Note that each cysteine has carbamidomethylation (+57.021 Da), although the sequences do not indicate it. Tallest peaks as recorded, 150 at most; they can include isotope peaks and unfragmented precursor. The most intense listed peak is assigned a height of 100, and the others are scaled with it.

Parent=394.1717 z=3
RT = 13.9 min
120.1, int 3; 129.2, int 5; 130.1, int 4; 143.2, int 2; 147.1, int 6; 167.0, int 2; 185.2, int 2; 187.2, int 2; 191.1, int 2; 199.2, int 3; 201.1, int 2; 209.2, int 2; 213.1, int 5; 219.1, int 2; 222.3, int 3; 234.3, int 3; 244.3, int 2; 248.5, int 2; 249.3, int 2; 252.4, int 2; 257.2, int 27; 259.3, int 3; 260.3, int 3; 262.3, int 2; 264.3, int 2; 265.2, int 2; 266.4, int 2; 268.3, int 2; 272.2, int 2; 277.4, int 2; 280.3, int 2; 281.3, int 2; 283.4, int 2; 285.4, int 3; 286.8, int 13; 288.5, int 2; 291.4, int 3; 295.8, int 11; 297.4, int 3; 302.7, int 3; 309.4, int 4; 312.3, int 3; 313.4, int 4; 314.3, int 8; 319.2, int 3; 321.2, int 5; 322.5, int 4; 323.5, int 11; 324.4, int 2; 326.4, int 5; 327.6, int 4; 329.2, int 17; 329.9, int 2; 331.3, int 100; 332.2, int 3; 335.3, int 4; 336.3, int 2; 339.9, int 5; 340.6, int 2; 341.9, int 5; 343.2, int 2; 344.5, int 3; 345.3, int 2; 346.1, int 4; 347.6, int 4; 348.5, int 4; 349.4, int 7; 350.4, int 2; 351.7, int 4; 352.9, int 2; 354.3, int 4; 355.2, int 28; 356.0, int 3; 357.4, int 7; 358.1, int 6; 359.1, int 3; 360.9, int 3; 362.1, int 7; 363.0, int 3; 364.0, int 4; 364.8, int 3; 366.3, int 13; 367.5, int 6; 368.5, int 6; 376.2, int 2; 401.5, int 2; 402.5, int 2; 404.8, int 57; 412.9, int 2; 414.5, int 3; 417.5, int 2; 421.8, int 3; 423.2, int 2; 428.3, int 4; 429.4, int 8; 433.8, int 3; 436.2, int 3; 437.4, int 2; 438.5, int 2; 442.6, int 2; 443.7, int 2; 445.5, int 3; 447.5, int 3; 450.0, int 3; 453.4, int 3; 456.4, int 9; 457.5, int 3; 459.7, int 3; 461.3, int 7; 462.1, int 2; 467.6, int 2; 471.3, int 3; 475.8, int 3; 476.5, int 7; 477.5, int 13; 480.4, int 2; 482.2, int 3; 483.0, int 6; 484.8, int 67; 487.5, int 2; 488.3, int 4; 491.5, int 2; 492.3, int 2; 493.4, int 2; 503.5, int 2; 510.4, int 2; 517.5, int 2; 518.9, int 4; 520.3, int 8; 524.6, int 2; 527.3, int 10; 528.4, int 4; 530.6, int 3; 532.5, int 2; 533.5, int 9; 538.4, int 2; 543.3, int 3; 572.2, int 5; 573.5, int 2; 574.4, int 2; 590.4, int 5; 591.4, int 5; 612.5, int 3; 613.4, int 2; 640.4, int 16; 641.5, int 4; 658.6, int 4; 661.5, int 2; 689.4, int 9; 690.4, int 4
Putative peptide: RESM[Oxidation]ANDVDK [60%] / other [40%]
Peak identities: y1 (147.1), y5^2+ (295.8), y6^2+ (331.3), y7^2+ (404.8), b4 (520.3), y5-H2O^2+ (286.8), b3-H2O (355.2)

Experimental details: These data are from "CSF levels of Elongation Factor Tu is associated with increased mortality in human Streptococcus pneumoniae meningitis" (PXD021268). This sample is of Homo sapiens origin. The sample: material: cerebrospinal fluid; clinical group: pneumococcal meningitis; time: hospital admission, before antibiotics. Proteins were proteolysed with trypsin. Spectra from LTQ Orbitrap, fragmentation method CID. Fragments were measured at unit resolution, so match them within 0.5 m/z.